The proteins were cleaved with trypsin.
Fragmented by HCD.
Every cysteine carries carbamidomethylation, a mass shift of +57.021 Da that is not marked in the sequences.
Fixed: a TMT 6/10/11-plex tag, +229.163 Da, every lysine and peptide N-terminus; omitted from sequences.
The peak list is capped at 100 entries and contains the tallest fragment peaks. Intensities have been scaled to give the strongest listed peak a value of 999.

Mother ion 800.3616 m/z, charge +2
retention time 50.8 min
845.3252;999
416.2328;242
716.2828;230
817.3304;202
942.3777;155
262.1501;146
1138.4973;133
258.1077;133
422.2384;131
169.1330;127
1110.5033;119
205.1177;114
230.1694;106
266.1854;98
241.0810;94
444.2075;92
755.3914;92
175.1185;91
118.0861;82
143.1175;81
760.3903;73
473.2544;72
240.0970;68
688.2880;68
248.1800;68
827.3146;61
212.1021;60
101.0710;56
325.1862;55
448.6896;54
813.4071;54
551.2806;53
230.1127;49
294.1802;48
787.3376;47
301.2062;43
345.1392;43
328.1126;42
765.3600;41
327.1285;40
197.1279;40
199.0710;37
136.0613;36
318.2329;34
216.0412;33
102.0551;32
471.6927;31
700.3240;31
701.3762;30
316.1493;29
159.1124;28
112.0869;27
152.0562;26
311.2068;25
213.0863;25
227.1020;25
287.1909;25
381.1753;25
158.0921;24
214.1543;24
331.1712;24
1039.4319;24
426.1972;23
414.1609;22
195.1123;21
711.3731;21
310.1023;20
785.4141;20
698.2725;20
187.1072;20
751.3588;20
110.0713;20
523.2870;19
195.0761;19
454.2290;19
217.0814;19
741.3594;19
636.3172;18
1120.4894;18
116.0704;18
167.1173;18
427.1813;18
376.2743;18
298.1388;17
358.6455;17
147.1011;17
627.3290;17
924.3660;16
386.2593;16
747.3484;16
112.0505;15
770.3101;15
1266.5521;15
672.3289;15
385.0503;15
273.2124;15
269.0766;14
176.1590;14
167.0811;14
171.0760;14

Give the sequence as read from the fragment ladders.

The precursor appears at m/z 800.3616 with charge 2+; its neutral mass is 1598.709 Da.

y series, read from the C-terminus, beginning at water plus a proton (19.018):
y1 118.0861: +99.0683 = V
y2 205.1177: +87.0316 = S
y 755.3914: +550.2737 = an unresolved gap
The last y ion falls 844.32 short of MH+, which corresponds to an unresolved gap

b series, read from the N-terminus, beginning at a proton (1.007):
b1 301.2062: +300.1989 = A with the terminal +229.16
b2 416.2328: +115.0266 = D
b3 473.2544: +57.0216 = G
b4 716.2828: +243.0284 = Y(+79.97)
b5 845.3252: +129.0424 = E
b6 942.3777: +97.0525 = P
b7 1039.4319: +97.0542 = P
b8 1138.4973: +99.0654 = V
b9 1266.5521: +128.0548 = Q
Subtracting water and the last b ion from MH+: 315.15 = an unresolved gap

Given the precursor mass, the b ion at 1266.5521 and the y ion at 205.1177 break bonds that are 129.05 apart: E

Calculated mass 1598.707 Da; matched peptide ADGY[Phospho]EPPVQESV.

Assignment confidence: 99%
Marked peaks:
101.0710,immonium Q
102.0551,immonium E
118.0861,y(1)
167.1173,int. PP-CO
169.1330,int. PV-CO
187.1072,y(2)-H2O
195.1123,int. PP
197.1279,int. PV
199.0710,int. ES-H2O
205.1177,y(2)
216.0412,immonium Y(ph)
217.0814,int. ES
227.1020,int. EP
230.1127,int. QE-CO
230.1694,tag ion
240.0970,int. QE-H2O
258.1077,int. QE
273.2124,a(1)
294.1802,int. PPV
301.2062,b(1)
316.1493,y(3)-H2O
325.1862,int. PVQ
327.1285,int. QES-H2O
345.1392,int. QES
416.2328,b(2)
422.2384,int. PPVQ
444.2075,y(4)-H2O
454.2290,int. PVQE
473.2544,b(3)
551.2806,int. PPVQE
688.2880,a(4)
698.2725,b(4)-H2O
716.2828,b(4)
755.3914,y(7)
817.3304,a(5)
827.3146,b(5)-H2O
845.3252,b(5)
924.3660,b(6)-H2O
942.3777,b(6)
1039.4319,b(7)
1110.5033,a(8)
1120.4894,b(8)-H2O
1138.4973,b(8)
1266.5521,b(9)